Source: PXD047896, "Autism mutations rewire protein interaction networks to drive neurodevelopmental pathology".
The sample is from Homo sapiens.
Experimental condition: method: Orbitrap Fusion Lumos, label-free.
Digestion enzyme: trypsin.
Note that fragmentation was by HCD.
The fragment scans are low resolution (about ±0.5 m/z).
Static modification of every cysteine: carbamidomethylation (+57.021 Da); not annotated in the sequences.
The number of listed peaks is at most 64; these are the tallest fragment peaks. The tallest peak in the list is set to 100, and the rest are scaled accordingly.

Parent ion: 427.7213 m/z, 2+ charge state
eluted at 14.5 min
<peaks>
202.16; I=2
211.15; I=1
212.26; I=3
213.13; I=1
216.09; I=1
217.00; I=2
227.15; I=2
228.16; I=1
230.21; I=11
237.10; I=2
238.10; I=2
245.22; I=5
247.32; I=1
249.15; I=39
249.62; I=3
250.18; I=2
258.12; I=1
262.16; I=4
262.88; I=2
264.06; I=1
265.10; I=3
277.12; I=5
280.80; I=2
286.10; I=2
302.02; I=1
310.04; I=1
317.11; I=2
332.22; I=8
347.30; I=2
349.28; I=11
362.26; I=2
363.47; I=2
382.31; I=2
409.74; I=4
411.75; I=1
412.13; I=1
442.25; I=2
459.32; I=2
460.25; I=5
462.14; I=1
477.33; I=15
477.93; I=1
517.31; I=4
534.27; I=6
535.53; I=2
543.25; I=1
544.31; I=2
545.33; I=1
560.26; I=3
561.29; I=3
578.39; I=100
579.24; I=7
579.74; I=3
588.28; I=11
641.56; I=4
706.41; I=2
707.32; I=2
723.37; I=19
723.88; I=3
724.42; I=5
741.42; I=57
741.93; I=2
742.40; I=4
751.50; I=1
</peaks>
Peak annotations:
262.16,y2
349.28,y3
477.33,y4
578.39,y5
741.42,y6
277.12,b2
245.22,y2-NH3
332.22,y3-NH3
460.25,y4-NH3
230.21,y4-H2O(2+)
560.26,y5-H2O
561.29,y5-NH3
723.37,y6-H2O
249.15,a2
579.24,y5+i
Peptide candidates:
1. IYTQSSR, high
Chemical formula: C36H59N11O13 | Monoisotopic mass: 853.4294 Da | Matched intensity: 72% | Cleavages seen: 5 of 6 | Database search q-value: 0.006 | Measured neutral mass: 853.428 Da | Order not shown by the fragments: S6-R7